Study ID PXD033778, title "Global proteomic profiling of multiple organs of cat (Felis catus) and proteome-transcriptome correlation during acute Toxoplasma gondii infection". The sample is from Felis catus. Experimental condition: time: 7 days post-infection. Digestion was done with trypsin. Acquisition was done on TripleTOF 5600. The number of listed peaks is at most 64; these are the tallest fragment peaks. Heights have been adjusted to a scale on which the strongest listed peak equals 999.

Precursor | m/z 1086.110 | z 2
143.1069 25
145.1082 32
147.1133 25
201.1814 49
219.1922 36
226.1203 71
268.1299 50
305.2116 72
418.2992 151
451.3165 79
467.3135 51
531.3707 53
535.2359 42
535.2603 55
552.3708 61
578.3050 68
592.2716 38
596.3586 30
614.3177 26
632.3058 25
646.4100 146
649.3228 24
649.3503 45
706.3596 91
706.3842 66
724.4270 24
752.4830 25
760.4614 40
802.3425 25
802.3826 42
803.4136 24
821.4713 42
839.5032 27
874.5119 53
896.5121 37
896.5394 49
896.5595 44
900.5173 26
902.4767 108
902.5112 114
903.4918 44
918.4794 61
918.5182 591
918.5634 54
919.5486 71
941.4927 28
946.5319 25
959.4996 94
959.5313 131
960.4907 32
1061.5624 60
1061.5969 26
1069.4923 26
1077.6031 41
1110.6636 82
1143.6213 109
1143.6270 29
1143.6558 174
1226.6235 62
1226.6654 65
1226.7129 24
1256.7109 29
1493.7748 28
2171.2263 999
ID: (itraq8)-LLDNWDTLGSTVTK(itraq8) (near certain)
Modified residues: an iTRAQ 8-plex tag on the N-terminus and an iTRAQ 8-plex tag on K14 | Intensity explained: 40% | Bonds covered: 11 of 13 | Species: Felis catus
Fragment ions: cleaved tag (305.2116), b1 (418.2992), y1 (451.3165), b2 (531.3707), y2 (552.3708), b3 (646.4100), y10++ (706.3842), y4 (752.4830), b4 (760.4614), y5 (839.5032), y6 (896.5394), b5 (946.5319), b6 (1061.5624), precursor-NH3++ (1077.6031), y8 (1110.6636), precursor (2171.2263)